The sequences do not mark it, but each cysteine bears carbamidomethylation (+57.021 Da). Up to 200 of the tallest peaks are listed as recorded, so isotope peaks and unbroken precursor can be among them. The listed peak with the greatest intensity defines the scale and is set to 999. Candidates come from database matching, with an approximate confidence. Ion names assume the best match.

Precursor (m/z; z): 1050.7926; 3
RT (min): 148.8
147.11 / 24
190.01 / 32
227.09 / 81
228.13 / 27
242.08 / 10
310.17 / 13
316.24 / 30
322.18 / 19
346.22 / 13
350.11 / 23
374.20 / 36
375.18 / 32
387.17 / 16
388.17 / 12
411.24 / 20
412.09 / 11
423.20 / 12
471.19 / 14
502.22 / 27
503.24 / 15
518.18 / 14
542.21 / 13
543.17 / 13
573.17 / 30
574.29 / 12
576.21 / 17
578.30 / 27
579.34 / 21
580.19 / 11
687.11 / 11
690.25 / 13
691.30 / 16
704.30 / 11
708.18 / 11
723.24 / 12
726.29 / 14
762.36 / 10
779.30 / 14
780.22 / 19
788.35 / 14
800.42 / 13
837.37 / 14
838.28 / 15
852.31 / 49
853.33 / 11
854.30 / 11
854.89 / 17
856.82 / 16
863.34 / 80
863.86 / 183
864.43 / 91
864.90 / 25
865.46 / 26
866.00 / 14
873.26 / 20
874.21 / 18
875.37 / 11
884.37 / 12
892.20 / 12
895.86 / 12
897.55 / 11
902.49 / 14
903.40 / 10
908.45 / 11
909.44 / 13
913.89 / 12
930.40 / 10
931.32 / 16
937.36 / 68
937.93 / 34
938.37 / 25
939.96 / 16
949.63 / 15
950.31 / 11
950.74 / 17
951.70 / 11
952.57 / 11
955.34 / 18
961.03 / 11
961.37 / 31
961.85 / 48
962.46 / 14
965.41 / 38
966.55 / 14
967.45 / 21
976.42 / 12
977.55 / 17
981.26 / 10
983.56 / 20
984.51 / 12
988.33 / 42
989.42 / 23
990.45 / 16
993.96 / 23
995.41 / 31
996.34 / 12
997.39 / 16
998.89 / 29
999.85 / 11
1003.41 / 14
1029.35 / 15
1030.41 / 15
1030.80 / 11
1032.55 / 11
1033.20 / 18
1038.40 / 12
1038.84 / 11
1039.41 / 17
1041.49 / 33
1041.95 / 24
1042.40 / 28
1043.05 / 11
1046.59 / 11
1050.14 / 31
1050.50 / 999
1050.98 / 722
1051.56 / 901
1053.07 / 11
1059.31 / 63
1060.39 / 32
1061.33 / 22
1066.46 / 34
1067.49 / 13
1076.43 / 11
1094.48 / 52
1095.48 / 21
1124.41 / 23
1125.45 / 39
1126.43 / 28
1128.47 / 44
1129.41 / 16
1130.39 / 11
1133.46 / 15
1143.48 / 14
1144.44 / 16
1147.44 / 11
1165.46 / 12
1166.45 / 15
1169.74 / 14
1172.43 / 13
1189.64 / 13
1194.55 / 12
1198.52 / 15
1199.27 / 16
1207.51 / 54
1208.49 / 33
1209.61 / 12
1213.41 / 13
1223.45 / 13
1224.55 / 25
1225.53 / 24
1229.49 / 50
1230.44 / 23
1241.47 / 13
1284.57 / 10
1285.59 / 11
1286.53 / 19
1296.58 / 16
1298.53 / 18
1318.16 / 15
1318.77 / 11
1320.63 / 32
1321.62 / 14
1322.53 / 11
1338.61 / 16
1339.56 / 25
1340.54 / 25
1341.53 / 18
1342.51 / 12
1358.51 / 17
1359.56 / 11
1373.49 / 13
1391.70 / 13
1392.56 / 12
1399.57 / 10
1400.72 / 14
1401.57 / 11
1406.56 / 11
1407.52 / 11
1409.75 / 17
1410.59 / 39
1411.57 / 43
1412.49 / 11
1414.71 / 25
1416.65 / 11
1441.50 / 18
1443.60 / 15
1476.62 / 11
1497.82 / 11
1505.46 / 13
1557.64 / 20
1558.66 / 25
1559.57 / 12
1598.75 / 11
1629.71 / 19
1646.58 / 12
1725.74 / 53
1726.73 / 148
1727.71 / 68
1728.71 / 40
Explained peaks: 147.11 y1, 423.20 y3, 726.29 y6, 873.26 y7, 988.33 y8, 1059.31 y9, 1172.43 y10, 1229.49 y11, 1358.51 y12, 1505.46 y13, 350.11 b2, 1128.47 b8, 1443.60 b11, 961.85 b15²⁺, 1046.59 b17²⁺, 1340.54 y12-H2O, 1039.41 b7-H2O, 1207.51 b9-H2O, 322.18 a2, 989.42 y8+i, 1060.39 y9+i, 1129.41 b8+i, 1208.49 b9-H2O+i, 1230.44 y11+i, 1341.53 y12-H2O+i, 1359.56 y12+i
Rank 1: WYYPFHYAPFASDFEGIADM[Oxidation]SSEFEK, strong
Formula: C150H192N30O44S
Precursor mass error: +4.1 ppm
Matched intensity: 10%
Measured neutral mass: 3149.356 Da
Stretches of unproven order: W1-Y2, Y3-A8, P9-A11, S12-D13, S21-E23, F24-E25

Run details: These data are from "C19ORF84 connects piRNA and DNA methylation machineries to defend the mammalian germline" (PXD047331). Organism: Mus musculus. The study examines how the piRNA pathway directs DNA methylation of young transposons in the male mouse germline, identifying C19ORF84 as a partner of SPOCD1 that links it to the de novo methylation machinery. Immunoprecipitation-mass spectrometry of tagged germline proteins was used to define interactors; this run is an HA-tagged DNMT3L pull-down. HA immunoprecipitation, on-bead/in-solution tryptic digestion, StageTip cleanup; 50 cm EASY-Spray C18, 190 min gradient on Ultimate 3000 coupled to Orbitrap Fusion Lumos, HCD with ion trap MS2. Protease used: trypsin. MS/MS on Orbitrap Fusion Lumos, fragmentation by HCD. Fragments were measured at unit resolution, so match them within 0.5 m/z.